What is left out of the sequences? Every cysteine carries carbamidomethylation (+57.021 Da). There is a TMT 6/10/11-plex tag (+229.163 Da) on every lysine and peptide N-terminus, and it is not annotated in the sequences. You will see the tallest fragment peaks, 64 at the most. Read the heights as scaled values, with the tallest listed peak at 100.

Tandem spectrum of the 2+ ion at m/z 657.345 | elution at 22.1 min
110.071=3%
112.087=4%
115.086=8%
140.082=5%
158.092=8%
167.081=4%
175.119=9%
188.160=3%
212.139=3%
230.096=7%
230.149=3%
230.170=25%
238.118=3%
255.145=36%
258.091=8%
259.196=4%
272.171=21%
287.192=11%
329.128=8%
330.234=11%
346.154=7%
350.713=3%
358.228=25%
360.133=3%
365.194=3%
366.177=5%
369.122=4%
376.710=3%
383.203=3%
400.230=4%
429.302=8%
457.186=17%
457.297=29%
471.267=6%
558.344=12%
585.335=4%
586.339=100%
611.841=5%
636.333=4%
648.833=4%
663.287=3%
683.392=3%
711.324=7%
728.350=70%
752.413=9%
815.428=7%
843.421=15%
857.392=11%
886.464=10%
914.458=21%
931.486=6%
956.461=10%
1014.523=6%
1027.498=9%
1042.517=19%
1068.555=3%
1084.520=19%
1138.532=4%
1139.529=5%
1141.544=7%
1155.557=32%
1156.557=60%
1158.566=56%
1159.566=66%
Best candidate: GAVEPCAQPR
ID confidence: 0.99
Mods: only the fixed ones; Molecular formula: C52[13C]4H93N16[15N]O17S; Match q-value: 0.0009; Source protein: Na(+)/H(+) exchange regulatory cofactor NHE-RF3 (Pdzk1, Q9JIL4); Protein positions: 125-134; Organism: Mus musculus; Neutral mass: 1312.675 Da; Peptide ends: one end was not made by the enzyme
Assignments:
* 112.087 = immonium R-17
* 158.092 = y1-17
* 175.119 = y1
* 230.096 = internal-PC-28
* 230.170 = cleaved tag
* 255.145 = y2-17
* 258.091 = internal-PC
* 259.196 = a1
* 272.171 = y2
* 287.192 = b1
* 329.128 = internal-PCA
* 330.234 = a2
* 358.228 = b2
* 360.133 = internal-CAQ
* 383.203 = y3-17
* 400.230 = y3
* 429.302 = a3
* 457.186 = internal-PCAQ
* 457.297 = b3
* 471.267 = y4
* 558.344 = a4
* 586.339 = b4
* 648.833 = p-17^2+
* 683.392 = b5
* 711.324 = y6-17
* 728.350 = y6
* 815.428 = a6
* 843.421 = b6
* 857.392 = y7
* 886.464 = a7
* 914.458 = b7
* 956.461 = y8
* 1014.523 = a8
* 1027.498 = y9
* 1042.517 = b8

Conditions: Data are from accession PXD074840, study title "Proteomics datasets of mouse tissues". Derived from Mus musculus. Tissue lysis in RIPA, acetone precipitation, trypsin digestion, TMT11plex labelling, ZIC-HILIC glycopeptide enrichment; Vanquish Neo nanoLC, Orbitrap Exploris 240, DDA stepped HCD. The sample: strain: C57BL/6N; sex: male and female mixed in TMT set. Enzymatic digestion was performed using trypsin. Which instrument and fragmentation? Orbitrap Exploris 240 and HCD.